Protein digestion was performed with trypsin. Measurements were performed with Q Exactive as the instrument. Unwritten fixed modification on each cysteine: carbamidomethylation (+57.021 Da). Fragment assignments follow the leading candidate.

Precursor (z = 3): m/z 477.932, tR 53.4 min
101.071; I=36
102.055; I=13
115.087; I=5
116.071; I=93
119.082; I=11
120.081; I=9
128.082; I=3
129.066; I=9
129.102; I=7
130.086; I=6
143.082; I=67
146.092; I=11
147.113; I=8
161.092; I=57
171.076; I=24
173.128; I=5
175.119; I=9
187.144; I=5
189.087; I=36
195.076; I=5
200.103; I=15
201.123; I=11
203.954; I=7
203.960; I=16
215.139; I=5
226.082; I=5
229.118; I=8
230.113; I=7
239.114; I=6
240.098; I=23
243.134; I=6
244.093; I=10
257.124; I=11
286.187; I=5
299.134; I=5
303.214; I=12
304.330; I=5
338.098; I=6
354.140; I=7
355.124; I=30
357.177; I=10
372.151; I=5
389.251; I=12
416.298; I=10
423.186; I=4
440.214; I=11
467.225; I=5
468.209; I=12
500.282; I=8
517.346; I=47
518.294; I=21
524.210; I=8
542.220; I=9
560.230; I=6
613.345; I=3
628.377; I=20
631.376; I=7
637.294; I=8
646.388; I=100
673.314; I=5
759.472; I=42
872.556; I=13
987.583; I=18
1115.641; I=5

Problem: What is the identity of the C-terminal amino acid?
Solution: That is lysine (K).

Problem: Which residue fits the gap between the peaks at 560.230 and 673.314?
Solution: They sit 113.084 apart, and that matches leucine or isoleucine (L/I) (residue mass 113.084).

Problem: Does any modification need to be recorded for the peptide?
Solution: No.

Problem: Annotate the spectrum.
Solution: {"101.071": "imm(Q)", "102.055": "imm(E)", "129.102": "y1-18", "130.086": "y1-17", "147.113": "y1", "161.092": "a2", "171.076": "b2-18", "187.144": "internal TI-28", "189.087": "b2", "201.123": "internal DL-28", "215.139": "internal TI", "229.118": "internal DL", "230.113": "internal TQ", "243.134": "internal IE", "244.093": "internal QD", "257.124": "internal QQ", "286.187": "y2-17", "299.134": "b3-18", "303.214": "y2", "357.177": "internal QDL", "372.151": "internal QQD", "416.298": "y3", "500.282": "internal ETIR", "517.346": "y4", "542.220": "b5-18", "560.230": "b5", "613.345": "y10-18^2", "628.377": "y5-18", "646.388": "y5", "673.314": "b6", "759.472": "y6", "872.556": "y7", "987.583": "y8", "1115.641": "y9"}

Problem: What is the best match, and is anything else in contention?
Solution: STQQDLIETIRK
Confidence: 99%

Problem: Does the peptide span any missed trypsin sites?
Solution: The missed-cleavage count is 1, with no cut after R11.

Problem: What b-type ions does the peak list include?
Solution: b2, b5 and b6.